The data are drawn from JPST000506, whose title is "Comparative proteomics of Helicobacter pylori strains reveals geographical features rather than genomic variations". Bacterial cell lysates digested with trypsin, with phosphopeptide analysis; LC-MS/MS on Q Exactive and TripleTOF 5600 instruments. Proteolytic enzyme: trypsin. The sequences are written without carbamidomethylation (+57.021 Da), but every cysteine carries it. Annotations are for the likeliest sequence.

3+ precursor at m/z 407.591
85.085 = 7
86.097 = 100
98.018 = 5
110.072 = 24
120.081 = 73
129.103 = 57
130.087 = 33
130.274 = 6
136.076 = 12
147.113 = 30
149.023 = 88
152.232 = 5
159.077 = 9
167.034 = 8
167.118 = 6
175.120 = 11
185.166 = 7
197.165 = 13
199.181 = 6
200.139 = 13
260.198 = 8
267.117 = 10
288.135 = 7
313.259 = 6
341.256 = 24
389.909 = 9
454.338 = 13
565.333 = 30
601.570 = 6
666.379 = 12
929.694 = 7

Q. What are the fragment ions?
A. imm L/I 86.097; imm F 120.081; y1-H2O 129.103; y1-NH3 130.087; y1 147.113; internal-TG 159.077; y2 260.198; a3 313.259; b3 341.256; b4 454.338; y5 565.333; y6 666.379

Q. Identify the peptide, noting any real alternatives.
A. KVIITTGTFLK (0.99)

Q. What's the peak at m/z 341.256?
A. m/z 341.256 is b3: the first 3 residues (KVI), charge 1+.

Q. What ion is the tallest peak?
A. The peak at m/z 86.097 is the ion imm L/I, which here means the immonium ion of leucine or isoleucine.

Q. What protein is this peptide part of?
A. tRNA uridine 5-carboxymethylaminomethyl modification enzyme MnmG (mnmG, P56138, Helicobacter pylori), residues 148 to 158.